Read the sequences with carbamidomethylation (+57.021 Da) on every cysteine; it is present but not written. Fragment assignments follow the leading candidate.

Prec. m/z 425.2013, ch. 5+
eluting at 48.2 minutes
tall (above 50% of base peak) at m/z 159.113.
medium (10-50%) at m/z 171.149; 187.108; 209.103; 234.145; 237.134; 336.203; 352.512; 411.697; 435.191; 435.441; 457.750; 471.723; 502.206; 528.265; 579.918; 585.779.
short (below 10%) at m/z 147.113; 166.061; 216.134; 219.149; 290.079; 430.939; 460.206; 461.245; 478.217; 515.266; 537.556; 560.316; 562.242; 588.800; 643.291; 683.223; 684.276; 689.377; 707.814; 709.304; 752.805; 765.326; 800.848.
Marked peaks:
- 147.113: y1
- 234.145: y2
- 478.217: y4
- 471.723: y9²⁺
- 528.265: y10²⁺
- 352.512: y10³⁺
- 585.779: y11²⁺
- 643.291: y12²⁺
- 707.814: y13²⁺
- 765.326: y14²⁺
- 800.848: y15²⁺
- 579.918: y16³⁺
- 187.108: b2
- 216.134: y2-H2O
- 460.206: y4-H2O
- 159.113: a2
- 209.103: internal HA
- 237.134: internal VH
- 336.203: internal VVH
Peptide matches:
1) SVVVHADEDDLGRGGHEDSK [0.99]
Calculated mass: 2120.9723 Da
Error: -1.0 ppm
Bonds covered: 12 of 19
Protein match: Superoxide dismutase [Cu-Zn] (NEMVEDRAFT_v1g165732, A7S2P2)
Position in protein: 117-136
Taxon: Nematostella vectensis
Precursor neutral mass: 2120.970 Da

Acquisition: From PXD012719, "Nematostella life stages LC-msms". The sample originates from Nematostella vectensis. The protein sample was treated with trypsin for digestion. Mass spectrometer: Q Exactive. Fragmentation method: HCD.